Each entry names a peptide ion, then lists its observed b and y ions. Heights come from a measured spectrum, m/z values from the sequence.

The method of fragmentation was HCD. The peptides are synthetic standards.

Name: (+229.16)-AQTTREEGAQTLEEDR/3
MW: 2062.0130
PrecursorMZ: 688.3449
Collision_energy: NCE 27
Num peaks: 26
175.1190 100 y1
290.1459 53 y2
301.2073 12 b1
394.2348 9 b5²⁺
419.1885 21 y3
429.2659 10 b2
458.7561 6 b6²⁺
523.2774 16 b7²⁺
530.3136 8 b3
548.2311 10 y4
551.7881 3 b8²⁺
587.3067 8 b9²⁺
631.3613 8 b4
651.3360 14 b10²⁺
661.3151 18 y5
701.8598 15 b11²⁺
758.4019 10 b12²⁺
762.3629 16 y6
822.9232 13 b13²⁺
887.4445 9 b14²⁺
890.4214 8 y7
944.9579 12 b15²⁺
961.4585 6 y8
1018.4800 21 y9
1147.5226 6 y10
1276.5652 5 y11

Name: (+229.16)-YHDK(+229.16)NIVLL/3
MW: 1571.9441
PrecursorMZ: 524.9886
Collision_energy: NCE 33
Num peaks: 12
132.1019 10 y1
245.1860 41 y2
265.6499 7 b2²⁺
323.1633 10 b3²⁺
393.2336 3 b1
501.7923 17 b4²⁺
530.2924 3 b2
558.8137 83 b5²⁺
615.3558 97 b6²⁺
645.3194 7 b3
664.8900 100 b7²⁺
721.4320 14 b8²⁺

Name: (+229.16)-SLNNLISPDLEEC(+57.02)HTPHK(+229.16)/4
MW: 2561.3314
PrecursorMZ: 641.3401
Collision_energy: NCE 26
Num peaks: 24
305.6974 2 y3²⁺
356.2212 1 y4²⁺
376.2757 3 y1
430.2863 2 b2
460.5695 2 y9³⁺
498.9118 1 y10³⁺
504.7660 2 y6²⁺
531.2627 43 y11³⁺
544.3292 7 b3
560.2734 45 y12³⁺
569.2872 4 y7²⁺
597.9681 6 y13³⁺
610.3874 11 y3
633.8085 7 y8²⁺
658.3721 61 b4
690.3506 8 y9²⁺
711.4351 2 y4
747.8641 8 y10²⁺
771.4562 45 b5
796.3904 75 y11²⁺
839.9064 100 y12²⁺
884.5403 15 b6
896.4485 27 y13²⁺
971.5723 10 b7

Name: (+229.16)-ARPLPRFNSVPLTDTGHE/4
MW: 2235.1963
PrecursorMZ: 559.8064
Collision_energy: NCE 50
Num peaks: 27
148.0604 17 y1
229.1579 40 b2²⁺
277.6842 3 b3²⁺
285.1194 100 y2
301.2073 24 b1
307.5379 15 b6³⁺
334.2263 21 b4²⁺
342.1408 23 y3
356.5607 3 b7³⁺
382.7527 4 b5²⁺
394.5750 18 b8³⁺
423.5857 50 b9³⁺
443.1885 20 y4
456.6085 24 b10³⁺
457.3084 17 b2
460.8032 21 b6²⁺
488.9594 21 b11³⁺
534.3374 9 b7²⁺
558.2155 6 y5
560.3367 5 b13³⁺
585.2753 3 y11²⁺
591.3589 23 b8²⁺
634.8749 41 b9²⁺
659.2631 8 y6
684.4091 20 b10²⁺
732.9355 4 b11²⁺
789.4775 4 b12²⁺

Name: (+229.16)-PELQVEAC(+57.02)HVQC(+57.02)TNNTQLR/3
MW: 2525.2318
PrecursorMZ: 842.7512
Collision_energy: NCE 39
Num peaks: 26
175.1190 37 y1
288.2030 7 y2
416.2616 9 y3
456.2656 42 b2
517.3093 11 y4
569.3496 40 b3
631.3522 9 y5
647.3266 23 b9²⁺
685.8333 9 y11²⁺
696.8608 9 b10²⁺
697.4082 100 b4
745.3951 14 y6
760.8901 7 b11²⁺
796.4766 46 b5
846.4428 23 y7
915.4227 2 y15²⁺
925.5192 56 b6
948.4507 2 b14²⁺
996.5563 51 b7
1006.4734 44 y8
1134.5320 70 y9
1156.5870 47 b8
1233.6005 33 y10
1370.6593 11 y11
1530.6901 4 y12
1601.7272 4 y13

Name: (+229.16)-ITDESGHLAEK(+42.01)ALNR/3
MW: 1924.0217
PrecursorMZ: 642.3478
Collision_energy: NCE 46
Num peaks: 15
175.1190 40 y1
289.1619 10 y2
343.2543 38 b1
402.2459 9 y3
444.3019 19 b2
473.2831 16 y4
485.2456 15 b7²⁺
559.3289 100 b3
643.3886 27 y5
688.3715 47 b4
772.4312 14 y6
775.4035 51 b5
832.4250 99 b6
843.4683 52 y7
956.5524 26 y8

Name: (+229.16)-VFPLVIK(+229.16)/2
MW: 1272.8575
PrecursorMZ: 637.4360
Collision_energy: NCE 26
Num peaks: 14
329.2386 79 b1
376.2757 30 y1
399.7862 2 y5²⁺
473.3204 15 y6²⁺
476.3070 93 b2
489.3598 23 y2
573.3598 2 b3
588.4282 12 y3
686.4438 9 b4
701.5123 8 y4
785.5123 18 b5
798.5651 100 y5
898.5963 13 b6
945.6335 71 y6

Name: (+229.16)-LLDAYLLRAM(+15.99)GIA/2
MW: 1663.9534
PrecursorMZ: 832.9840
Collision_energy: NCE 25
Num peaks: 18
343.2543 24 b1
456.3383 19 b2
571.3653 100 b3
594.3711 10 b8²⁺
634.3341 5 y6
642.4024 10 b4
703.4073 10 b10²⁺
731.9181 5 b11²⁺
747.4182 10 y7
788.4601 67 b12²⁺
805.4657 10 b5
860.5023 5 y8
918.5498 10 b6
1023.5656 5 y9
1031.6338 10 b7
1094.6027 48 y10
1209.6296 14 y11
1322.7137 14 y12

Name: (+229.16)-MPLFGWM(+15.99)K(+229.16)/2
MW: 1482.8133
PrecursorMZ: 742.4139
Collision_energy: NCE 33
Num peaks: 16
361.2107 100 b1
376.2757 11 y1
457.2438 3 y5²⁺
458.2635 3 b2
523.3112 6 y2
562.3122 13 y7²⁺
571.3475 11 b3
709.3904 3 y3
718.4160 11 b4
766.4119 8 y4
775.4374 4 b5
913.4803 6 y5
961.5167 4 b6
1026.5643 1 y6
1108.5521 2 b7
1123.6172 25 y7

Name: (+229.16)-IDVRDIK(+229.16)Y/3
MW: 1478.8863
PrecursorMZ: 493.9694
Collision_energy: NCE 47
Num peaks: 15
182.0812 2 y1
343.2543 26 b1
357.2290 3 b4²⁺
384.2287 2 y4²⁺
414.7425 7 b5²⁺
458.2812 100 b2
462.2792 2 y5²⁺
511.8134 15 y6²⁺
539.3391 22 y2
557.3496 11 b3
569.3269 1 y7²⁺
652.4232 10 y3
767.4501 9 y4
828.4777 1 b5
941.5618 2 b6

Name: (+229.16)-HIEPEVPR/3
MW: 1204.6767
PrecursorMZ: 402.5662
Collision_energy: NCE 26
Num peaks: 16
175.1190 4 y1
184.1182 7 b1²⁺
240.6602 10 b2²⁺
272.1717 19 y2
299.1714 64 y5²⁺
305.1815 41 b3²⁺
353.7079 5 b4²⁺
367.2291 100 b1
371.2401 22 y3
418.2292 2 b5²⁺
480.3132 35 b2
500.2827 19 y4
597.3355 91 y5
609.3558 33 b3
726.3781 4 y6
835.4511 1 b5

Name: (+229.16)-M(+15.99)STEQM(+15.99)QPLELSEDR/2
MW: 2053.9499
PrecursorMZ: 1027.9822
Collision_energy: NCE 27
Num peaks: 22
175.1190 100 y1
290.1459 29 y2
377.2056 27 b1
419.1885 7 y3
464.2376 8 b2
506.2205 23 y4
565.2853 7 b3
619.3046 38 y5
694.3279 21 b4
748.3472 8 y6
822.3865 13 b5
958.4840 45 y8
1086.5426 7 y9
1097.4805 25 b7
1233.5780 5 y10
1307.6173 5 b9
1361.6366 8 y11
1436.6599 9 b10
1549.7439 5 b11
1591.7268 4 y13
1678.7589 6 y14
1880.8455 3 b14